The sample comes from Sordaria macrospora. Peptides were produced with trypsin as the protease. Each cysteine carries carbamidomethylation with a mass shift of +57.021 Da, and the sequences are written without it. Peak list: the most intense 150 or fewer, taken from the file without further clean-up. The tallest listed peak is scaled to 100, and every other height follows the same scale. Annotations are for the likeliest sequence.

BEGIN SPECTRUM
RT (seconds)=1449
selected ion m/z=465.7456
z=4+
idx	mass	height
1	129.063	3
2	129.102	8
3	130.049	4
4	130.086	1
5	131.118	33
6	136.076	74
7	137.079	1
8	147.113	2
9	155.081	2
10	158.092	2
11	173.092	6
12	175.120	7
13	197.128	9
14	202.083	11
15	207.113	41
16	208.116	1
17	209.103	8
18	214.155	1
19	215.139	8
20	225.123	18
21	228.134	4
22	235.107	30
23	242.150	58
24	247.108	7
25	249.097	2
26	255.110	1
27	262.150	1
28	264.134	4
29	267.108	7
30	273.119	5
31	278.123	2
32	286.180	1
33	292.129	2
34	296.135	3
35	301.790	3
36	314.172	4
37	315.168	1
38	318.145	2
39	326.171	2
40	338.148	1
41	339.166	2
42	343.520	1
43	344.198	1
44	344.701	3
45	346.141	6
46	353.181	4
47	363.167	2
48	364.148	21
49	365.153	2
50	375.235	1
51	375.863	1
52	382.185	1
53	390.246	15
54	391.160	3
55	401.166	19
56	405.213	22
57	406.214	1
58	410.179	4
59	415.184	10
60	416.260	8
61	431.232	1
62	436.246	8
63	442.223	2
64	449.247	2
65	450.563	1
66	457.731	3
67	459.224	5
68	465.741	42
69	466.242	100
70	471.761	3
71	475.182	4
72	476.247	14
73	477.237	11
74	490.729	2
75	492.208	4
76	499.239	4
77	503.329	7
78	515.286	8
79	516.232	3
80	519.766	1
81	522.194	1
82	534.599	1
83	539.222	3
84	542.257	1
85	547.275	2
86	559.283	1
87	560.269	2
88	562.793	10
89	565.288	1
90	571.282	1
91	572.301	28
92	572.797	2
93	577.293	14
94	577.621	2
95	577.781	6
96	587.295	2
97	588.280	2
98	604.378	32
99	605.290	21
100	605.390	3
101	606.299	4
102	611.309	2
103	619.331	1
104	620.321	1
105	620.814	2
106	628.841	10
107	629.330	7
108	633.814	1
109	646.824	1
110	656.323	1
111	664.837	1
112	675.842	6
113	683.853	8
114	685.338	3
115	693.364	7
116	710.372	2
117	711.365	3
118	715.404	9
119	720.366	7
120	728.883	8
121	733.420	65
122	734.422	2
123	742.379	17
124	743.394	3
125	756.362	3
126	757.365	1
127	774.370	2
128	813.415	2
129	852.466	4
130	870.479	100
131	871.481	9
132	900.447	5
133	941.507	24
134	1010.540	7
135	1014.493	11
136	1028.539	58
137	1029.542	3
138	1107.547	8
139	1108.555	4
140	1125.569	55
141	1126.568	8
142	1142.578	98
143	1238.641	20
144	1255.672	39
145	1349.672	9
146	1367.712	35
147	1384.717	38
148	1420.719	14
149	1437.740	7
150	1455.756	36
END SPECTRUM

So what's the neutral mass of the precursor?
First m/z − 1.00728, then × 4: 1858.953 Da.

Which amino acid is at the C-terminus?
K, that is, lysine.

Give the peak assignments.
y1-18 = 129.10, y1-17 = 130.09, imm. Y = 136.08, imm. Y isotope = 137.08, y1 = 147.11, int(TL-18) = 197.13, int(NS) = 202.08, int(YA-28) = 207.11, int(YA-28) isotope = 208.12, int(AH) = 209.10, a2 = 214.16, int(TL) = 215.14, b2-17 = 225.12, int(IN) = 228.13, int(YA) = 235.11, b2 = 242.15, int(HE-18) = 249.10, int(NSA-18) = 255.11, int(QY-28) = 264.13, int(HE) = 267.11, int(NSA) = 273.12, int(SAH-18) = 278.12, int(QY) = 292.13, int(SAH) = 296.14, int(AEI) = 314.17, int(INS) = 315.17, int(AHE) = 338.15, y9(3+) = 343.52, int(YAE-18) = 346.14, int(QYA) = 363.17, int(YAE) = 364.15, int(YAE) isotope = 365.15, y3 = 390.25, b3 = 405.21, b3 isotope = 406.21, int(NSAH) = 410.18, b4-17 = 459.22, b4 = 476.25, int(YAEI) = 477.24, int(QYAE) = 492.21, y4 = 503.33, y10-18(2+) = 562.79, a5 = 577.29, y5 = 604.38, b5 = 605.29, b5 isotope = 606.30, y11-18(2+) = 619.33, y12-18(2+) = 683.85, y6-18 = 715.40, y6 = 733.42, y6 isotope = 734.42, y7-18 = 852.47, y7 = 870.48, y7 isotope = 871.48, y8 = 941.51, y9-18 = 1010.54, y9 = 1028.54, y9 isotope = 1029.54, y10-17 = 1125.57, y10-17 isotope = 1126.57, y11-17 = 1238.64, y11 = 1255.67, y12 = 1384.72, y13-18 = 1437.74, y13 = 1455.76

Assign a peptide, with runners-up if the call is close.
LQYAEINSAHETLSRK
Confidence: high